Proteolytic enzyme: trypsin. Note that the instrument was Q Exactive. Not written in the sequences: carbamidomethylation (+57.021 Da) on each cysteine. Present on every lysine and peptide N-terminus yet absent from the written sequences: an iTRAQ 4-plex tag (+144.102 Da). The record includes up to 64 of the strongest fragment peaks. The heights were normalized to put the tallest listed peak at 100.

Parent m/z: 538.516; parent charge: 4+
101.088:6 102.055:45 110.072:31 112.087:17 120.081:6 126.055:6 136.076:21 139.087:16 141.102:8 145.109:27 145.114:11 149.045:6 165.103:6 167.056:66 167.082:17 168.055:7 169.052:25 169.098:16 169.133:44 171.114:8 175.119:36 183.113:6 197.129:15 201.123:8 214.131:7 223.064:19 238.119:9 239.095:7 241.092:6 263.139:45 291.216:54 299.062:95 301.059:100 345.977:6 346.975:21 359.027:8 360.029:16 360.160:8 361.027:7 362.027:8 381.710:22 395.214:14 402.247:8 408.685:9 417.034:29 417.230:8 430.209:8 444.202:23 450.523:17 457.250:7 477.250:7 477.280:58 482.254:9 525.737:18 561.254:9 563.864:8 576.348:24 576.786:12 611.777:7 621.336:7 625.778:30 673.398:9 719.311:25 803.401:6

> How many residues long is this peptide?
The peptide is 17 residues long.

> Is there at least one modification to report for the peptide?
Yes. What should be reported: phosphorylation on S3.

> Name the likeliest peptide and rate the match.
RGS[Phospho]GHPAYAEVEPVGEK
Estimated probability: 99%

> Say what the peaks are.
291.216: y1
477.280: y3
576.348: y4
673.398: y5
719.311: b5
360.160: b5(2+)
408.685: b6(2+)
444.202: b7(2+)
525.737: b8(2+)
561.254: b9(2+)
625.778: b10(2+)
402.247: y2-H2O
214.131: b3-H3PO4(2+)
621.336: b5-H3PO4
395.214: b7-H3PO4(2+)
576.786: b10-H3PO4(2+)
102.055: imm(E)
110.072: imm(H)
112.087: imm(R-NH3)
136.076: imm(Y)
145.109: whole tag

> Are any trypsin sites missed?
Missed cleavages: 1; C-terminal to R1.

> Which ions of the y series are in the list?
y1, y3, y4 and y5.

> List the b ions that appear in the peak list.
b5, b6, b7, b8, b9 and b10.